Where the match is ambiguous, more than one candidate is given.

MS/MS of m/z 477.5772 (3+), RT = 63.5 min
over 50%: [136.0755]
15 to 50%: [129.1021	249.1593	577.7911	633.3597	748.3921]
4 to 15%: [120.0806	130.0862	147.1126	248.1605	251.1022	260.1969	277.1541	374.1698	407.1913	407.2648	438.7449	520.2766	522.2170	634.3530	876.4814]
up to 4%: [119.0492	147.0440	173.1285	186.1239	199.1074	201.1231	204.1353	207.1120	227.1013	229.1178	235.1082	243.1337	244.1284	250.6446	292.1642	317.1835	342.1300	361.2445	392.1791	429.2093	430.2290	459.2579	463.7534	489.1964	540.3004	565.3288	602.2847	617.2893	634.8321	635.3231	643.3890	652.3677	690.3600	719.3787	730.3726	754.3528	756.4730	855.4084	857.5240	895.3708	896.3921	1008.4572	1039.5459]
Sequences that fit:
* YIDYKDPEFLK (prob. 99%)
Elemental formula: C69H99N13O20; Monoisotopic mass: 1429.7129 Da; Precursor mass error: -2.2 ppm; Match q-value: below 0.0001; Neutral mass: 1429.710 Da; Stretches of unproven order: Y1-I2, P7-E8
Assignments:
- 120.08: imm. F
- 129.10: y1-H2O
- 130.09: y1-NH3
- 136.08: imm. Y
- 147.11: y1
- 199.11: int(PE-CO)
- 201.12: int(ID-CO)
- 204.14: y3(2+)
- 227.10: int(PE)
- 229.12: int(ID)
- 244.13: int(KD)
- 249.16: a2
- 260.20: y2
- 277.15: b2
- 292.16: int(YK)
- 317.18: y5(2+)
- 342.13: int(DPE)
- 374.17: b3-H2O
- 392.18: b3
- 407.19: int(DYK)
- 407.26: y3
- 430.23: y7-NH3(2+)
- 438.74: y7(2+)
- 489.20: int(DPEF)
- 520.28: y8(2+)
- 522.22: int(DYKD)
- 577.79: y9(2+)
- 633.36: y5
- 730.37: y6-H2O
- 748.39: y6
- 876.48: y7
- 1039.55: y8

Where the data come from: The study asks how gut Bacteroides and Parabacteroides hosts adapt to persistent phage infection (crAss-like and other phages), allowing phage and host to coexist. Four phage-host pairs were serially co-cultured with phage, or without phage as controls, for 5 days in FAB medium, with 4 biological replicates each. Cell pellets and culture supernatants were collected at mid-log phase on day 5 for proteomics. Digested with trypsin. The fragmentation method was HCD, and the measurements were made on Orbitrap Exploris 480.